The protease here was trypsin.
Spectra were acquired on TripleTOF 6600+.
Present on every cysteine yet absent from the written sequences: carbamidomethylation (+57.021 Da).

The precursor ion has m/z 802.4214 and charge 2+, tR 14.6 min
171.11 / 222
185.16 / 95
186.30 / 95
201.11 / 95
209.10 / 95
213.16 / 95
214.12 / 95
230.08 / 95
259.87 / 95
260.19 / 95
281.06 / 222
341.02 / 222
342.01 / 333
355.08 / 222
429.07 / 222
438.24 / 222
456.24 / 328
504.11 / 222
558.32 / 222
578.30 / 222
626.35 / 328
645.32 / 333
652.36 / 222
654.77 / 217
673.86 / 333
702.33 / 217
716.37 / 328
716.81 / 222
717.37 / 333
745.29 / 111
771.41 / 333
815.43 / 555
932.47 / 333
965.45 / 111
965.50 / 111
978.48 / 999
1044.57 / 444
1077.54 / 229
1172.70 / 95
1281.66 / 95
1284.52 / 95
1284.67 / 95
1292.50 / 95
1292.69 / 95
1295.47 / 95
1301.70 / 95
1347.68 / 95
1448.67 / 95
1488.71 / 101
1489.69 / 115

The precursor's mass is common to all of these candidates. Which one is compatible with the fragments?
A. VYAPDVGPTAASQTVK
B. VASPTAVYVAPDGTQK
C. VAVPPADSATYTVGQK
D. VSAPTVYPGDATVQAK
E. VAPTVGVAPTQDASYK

VASPTAVYVAPDGTQK, labeled B. b and y ions matched: 2 for A, 10 for B, 2 for C, 3 for D and 2 for E.

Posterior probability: 0.99
Interpreted peaks: y6 = 645.32; y7 = 716.37; y8 = 815.43; y9 = 978.48; y10 = 1077.54; y13++ = 673.86; y14++ = 717.37; b2 = 171.11; b5 = 456.24; b7 = 626.35; b5-H2O = 438.24; b8-H2O = 771.41